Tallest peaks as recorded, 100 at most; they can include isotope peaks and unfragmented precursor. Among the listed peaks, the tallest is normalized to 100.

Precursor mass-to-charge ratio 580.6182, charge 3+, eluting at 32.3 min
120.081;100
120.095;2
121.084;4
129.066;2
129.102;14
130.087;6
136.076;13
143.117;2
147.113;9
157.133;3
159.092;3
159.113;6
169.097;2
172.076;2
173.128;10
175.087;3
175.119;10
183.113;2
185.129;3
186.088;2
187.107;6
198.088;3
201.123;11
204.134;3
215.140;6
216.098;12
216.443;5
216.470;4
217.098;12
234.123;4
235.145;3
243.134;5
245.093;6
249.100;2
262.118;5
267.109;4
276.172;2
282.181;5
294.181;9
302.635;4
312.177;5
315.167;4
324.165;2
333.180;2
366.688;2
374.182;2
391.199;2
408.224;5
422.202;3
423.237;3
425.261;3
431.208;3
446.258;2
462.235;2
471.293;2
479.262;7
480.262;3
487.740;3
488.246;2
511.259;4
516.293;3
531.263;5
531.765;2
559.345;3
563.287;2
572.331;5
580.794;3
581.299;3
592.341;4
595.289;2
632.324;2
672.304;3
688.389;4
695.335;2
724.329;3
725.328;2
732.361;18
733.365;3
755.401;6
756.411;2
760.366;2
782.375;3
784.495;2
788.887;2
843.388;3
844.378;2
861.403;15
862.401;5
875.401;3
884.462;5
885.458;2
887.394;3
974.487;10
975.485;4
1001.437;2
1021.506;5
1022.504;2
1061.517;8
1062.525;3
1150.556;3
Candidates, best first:
#1 FNTNLEHEYIANFK [confident, 99%]
Modifications: none | Calculated monoisotopic mass: 1738.8315 Da | Mass error: +0.7 ppm | Explained intensity: 43% | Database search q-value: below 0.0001 | Order taken from the database: F1-N2, T3-N4
Identified fragments: 120.081 = imm. F, 121.084 = imm. F iso1, 129.102 = y1-H2O, 130.087 = y1-NH3, 136.076 = imm. Y, 147.113 = y1, 234.123 = a2, 245.093 = b2-NH3, 262.118 = b2, 276.172 = y2-H2O, 294.181 = y2, 391.199 = y3-NH3, 408.224 = y3, 462.235 = y4-NH3, 479.262 = y4, 480.262 = y4 iso1, 511.259 = y8²⁺, 592.341 = y5, 632.324 = y10²⁺, 755.401 = y6, 756.411 = y6 iso1, 884.462 = y7, 885.458 = y7 iso1, 1021.506 = y8, 1022.504 = y8 iso1, 1150.556 = y9

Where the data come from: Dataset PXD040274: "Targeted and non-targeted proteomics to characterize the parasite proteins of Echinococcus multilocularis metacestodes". Biological source: Echinococcus multilocularis. Vesicle tissue lysed in 8 M urea, reduced, alkylated, short SDS-PAGE, lane cut into five slices, in-gel trypsin digestion; nanoLC C18 40-min gradient on Q Exactive, data-dependent top-10 label-free acquisition. The sample: material: metacestode vesicle tissue; method: nanoLC C18, Q Exactive, data-dependent label-free. Enzyme used for proteolysis: trypsin. How were the ions fragmented? By HCD.